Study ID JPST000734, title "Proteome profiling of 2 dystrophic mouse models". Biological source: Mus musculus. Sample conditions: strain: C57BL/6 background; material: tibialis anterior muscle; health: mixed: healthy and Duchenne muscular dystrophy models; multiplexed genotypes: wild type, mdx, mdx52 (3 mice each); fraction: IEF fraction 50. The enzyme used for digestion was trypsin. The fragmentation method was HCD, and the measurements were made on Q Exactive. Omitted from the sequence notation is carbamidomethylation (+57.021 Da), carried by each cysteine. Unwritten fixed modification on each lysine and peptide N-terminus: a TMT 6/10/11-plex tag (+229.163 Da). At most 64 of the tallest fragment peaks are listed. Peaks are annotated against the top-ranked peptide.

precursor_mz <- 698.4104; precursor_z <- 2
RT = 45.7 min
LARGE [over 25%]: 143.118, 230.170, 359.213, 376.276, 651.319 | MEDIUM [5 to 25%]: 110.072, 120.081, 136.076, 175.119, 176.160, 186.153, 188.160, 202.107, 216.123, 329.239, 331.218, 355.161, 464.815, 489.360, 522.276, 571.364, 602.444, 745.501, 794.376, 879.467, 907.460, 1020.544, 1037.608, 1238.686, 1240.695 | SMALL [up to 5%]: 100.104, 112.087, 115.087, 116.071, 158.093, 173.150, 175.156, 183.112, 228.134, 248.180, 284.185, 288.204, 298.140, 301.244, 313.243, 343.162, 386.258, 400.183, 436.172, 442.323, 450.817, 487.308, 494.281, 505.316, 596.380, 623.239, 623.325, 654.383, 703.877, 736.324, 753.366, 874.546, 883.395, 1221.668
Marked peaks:
ion	m/z
y1	376.28
y2	489.36
y3	602.44
y4	745.50
y5	874.55
y6	1037.61
b1	359.21
b2	522.28
b3	651.32
b4	794.38
b5	907.46
b6	1020.54
a1	331.22
a2	494.28
a3	623.33
a5	879.47
internal YEE[+14.0157]	436.17
Imm-Y	136.08
whole tag	230.17
Possible peptides: {"EYEE[+14.0157]LIK": "highly likely, 90%"}
Modifications: methylation on E4 | Monoisotopic mass: 1394.8063 Da | Mass error: -0.0 ppm | Explained intensity: 57% | Backbone bonds with an ion: 6 of 6 | From protein: Nexilin (Nexn, Q7TPW1) | Taxon: Mus musculus | Stretches of unproven order: none